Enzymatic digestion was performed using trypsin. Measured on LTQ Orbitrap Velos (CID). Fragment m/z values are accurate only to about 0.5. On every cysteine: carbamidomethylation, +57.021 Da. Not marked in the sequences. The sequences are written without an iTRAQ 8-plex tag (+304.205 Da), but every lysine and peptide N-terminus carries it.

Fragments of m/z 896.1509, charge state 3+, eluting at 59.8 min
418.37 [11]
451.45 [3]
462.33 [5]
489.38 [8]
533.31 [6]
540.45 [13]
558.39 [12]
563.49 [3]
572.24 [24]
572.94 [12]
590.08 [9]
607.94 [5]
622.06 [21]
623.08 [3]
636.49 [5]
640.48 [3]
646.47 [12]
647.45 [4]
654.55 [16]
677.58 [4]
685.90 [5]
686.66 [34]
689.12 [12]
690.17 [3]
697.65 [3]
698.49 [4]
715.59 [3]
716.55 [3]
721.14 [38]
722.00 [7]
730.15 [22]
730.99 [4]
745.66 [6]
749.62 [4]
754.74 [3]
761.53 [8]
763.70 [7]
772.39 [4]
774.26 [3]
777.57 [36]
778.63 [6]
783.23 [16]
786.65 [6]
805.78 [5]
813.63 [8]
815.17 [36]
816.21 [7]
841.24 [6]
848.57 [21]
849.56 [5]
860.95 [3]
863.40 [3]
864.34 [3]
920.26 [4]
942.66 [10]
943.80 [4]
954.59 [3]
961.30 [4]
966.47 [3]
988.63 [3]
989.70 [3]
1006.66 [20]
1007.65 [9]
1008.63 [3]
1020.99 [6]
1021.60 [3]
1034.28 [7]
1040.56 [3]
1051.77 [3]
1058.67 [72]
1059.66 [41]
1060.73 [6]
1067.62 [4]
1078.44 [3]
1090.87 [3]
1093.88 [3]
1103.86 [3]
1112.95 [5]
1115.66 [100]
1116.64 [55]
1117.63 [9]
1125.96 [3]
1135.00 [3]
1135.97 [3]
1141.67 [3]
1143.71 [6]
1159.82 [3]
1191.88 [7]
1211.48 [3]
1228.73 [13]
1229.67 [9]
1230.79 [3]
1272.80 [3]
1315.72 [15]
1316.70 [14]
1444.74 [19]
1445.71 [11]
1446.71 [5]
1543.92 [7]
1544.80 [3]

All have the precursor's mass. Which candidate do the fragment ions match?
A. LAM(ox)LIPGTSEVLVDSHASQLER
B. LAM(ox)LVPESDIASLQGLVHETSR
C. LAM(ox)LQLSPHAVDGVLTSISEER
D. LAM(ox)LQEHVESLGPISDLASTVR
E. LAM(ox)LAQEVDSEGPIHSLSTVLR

D fits best. Matching b and y ions: 11 for A, 9 for B, 9 for C, 32 for D and 9 for E.

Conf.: 0.99
Annotation:
462.33: y4
533.31: y5
646.47: y6
761.53: y7
848.57: y8
1058.67: y10
1115.66: y11
558.39: y11²⁺
1228.73: y12
1315.72: y13
1444.74: y14
1543.92: y15
418.37: b1
489.38: b2
636.49: b3
749.62: b4
1006.66: b6
1143.71: b7
572.24: b7²⁺
622.06: b8²⁺
686.66: b9²⁺
730.15: b10²⁺
786.65: b11²⁺
815.17: b12²⁺
988.63: b6-H2O
777.57: b11-H2O²⁺
647.45: y6 13C
1007.65: b6 13C
1059.66: y10 13C
1116.64: y11 13C
1229.67: y12 13C
1316.70: y13 13C
1445.71: y14 13C
1544.80: y15 13C